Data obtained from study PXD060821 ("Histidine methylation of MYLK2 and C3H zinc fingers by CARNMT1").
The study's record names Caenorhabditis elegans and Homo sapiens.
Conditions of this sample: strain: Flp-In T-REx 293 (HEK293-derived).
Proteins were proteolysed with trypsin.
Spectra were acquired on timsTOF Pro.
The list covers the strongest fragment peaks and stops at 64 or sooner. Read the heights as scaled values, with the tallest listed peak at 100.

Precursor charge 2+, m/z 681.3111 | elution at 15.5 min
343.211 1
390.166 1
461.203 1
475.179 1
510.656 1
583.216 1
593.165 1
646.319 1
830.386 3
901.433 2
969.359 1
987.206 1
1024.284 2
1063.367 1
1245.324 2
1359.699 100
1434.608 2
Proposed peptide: (+42.01)-AEFAAPSTDAPDK
Posterior probability: 40%
Neutral mass: 1360.608 Da
Fragment ions:
y8	830.386
y9	901.433
b3	390.166
b4	461.203